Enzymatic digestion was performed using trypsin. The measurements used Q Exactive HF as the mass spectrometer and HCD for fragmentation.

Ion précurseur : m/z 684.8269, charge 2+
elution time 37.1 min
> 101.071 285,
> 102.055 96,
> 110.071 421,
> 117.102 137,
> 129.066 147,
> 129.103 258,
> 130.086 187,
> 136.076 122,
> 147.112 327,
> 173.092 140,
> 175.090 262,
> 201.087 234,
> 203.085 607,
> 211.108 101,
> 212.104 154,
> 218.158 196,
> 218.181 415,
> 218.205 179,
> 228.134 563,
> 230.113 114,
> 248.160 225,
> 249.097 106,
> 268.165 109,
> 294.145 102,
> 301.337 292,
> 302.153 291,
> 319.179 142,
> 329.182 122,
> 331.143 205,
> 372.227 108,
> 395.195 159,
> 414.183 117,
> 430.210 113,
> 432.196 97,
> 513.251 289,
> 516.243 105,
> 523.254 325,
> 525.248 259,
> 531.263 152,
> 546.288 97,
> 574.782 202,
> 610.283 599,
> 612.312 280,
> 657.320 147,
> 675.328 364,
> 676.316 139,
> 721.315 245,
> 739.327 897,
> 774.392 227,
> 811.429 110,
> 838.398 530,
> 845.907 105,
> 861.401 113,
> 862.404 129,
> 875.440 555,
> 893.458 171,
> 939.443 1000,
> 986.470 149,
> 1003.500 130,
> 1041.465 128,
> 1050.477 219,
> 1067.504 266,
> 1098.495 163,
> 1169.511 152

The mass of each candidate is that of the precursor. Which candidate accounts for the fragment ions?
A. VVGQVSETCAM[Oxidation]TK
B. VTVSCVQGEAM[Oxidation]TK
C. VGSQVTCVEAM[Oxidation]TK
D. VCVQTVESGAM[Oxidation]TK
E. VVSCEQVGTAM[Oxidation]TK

D, VCVQTVESGAM[Oxidation]TK. Matched b and y ions: 3 for A, 4 for B, 4 for C, 13 for D and 3 for E.

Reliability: 0.99
What each peak is:
939.443: y9
739.327: y7
203.085: b2
610.283: y6
228.134: int VQ
875.440: y9-CH4SO
838.398: y8
675.328: y7-CH4SO
147.112: y1
523.254: y5
302.153: b3
513.251: b5-H2O
101.071: imm(Q)
612.312: b6-H2O
1067.504: y10
175.090: a2
525.248: y10-H2O^2
129.103: y1-H2O
721.315: y7-H2O
774.392: y8-CH4SO
248.160: y2
1050.477: y10-NH3
331.143: int CVQ
574.782: y11-H2O^2
130.086: y1-NH3
395.195: y3
212.104: int QT-H2O
531.263: b5
129.066: int GA
676.316: prec-NH3^2
1003.500: y10-CH4SO
329.182: int VQT
230.113: int QT
430.210: b4
546.288: y6-CH4SO
102.055: imm(E)